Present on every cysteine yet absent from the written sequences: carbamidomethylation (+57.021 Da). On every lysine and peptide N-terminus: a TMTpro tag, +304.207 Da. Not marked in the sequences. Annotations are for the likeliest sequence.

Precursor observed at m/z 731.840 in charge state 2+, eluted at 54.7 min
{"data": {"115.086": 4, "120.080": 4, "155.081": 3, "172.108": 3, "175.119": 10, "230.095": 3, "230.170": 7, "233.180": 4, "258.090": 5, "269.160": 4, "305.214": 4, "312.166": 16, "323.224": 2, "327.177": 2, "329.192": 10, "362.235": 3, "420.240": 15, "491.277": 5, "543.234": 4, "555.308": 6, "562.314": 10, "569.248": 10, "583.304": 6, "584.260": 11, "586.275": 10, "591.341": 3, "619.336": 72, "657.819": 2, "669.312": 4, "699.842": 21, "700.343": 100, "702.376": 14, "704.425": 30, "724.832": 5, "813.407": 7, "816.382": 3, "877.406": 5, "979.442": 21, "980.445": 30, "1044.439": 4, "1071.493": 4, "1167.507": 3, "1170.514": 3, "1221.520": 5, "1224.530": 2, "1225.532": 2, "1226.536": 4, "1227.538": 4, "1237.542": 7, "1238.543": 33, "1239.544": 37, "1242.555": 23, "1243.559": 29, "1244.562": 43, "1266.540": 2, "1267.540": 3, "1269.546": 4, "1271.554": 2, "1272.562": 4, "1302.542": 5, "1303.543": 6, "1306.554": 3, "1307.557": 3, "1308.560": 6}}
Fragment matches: 175.119 y1; 329.192 y3; 586.275 y5; 420.240 b1; 583.304 b2; 877.406 b4; 312.166 y3-NH3; 569.248 y5-NH3; 669.312 y6-CH4SO; 816.382 y7-CH4SO; 979.442 y8-CH4SO; 813.407 b4-CH4SO; 555.308 a2; 702.376 a3; 699.842 precursor-CH4SO++; 120.080 immonium F; 305.214 tag ion
First choice: DYFM[Oxidation]PCPGR
Probability correct: 0.90
Mods: oxidation on M4 | Formula: C58[13C]7H96N14[15N]2O18S2 | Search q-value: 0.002 | From protein: Hemopexin (HPX, P02790) | Protein positions: 226-234 | Order taken from the database: F3-M4, P5-C6, P7-G8

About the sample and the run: Sample organism: Homo sapiens. Digested with trypsin. Spectra were recorded on Orbitrap Exploris 480 using HCD fragmentation.